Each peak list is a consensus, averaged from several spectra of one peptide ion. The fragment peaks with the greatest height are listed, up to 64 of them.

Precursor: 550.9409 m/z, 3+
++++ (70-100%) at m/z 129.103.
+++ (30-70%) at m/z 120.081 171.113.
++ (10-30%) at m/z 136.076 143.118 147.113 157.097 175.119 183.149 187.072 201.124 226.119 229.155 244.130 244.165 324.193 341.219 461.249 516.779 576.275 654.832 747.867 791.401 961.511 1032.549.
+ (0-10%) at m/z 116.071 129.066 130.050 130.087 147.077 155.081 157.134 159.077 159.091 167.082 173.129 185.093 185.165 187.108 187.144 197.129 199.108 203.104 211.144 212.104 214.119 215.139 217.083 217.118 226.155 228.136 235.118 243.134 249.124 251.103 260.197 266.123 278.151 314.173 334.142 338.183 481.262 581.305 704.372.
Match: GVGEFEAGISKN(deam)GQTR
How sure: confident, 99%
Mods: deamidation on N12 | Cleavages seen: 11 of 15 | Residues the ladder does not order: G1-V2, G8-I9, G13-T15
Peak annotations:
ion	m/z
imm. F	120.081
internal AG	129.066
a2	129.103
internal GI-CO	143.118
b2	157.097
internal GE-CO	159.077
internal GI	171.113
internal IS-CO	173.129
y1	175.119
internal GE	187.072
internal IS	201.124
b3	214.119
internal KN(deam)	244.130
internal GEF	334.142
y4	461.249
y9++	481.262
y10++	516.779
y5	576.275
y11++	581.305
y12++	654.832
y6	704.372
y14++	747.867
y7	791.401
y9	961.511
y10	1032.549

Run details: The sample material stems from Escherichia coli. How were the ions fragmented? By HCD.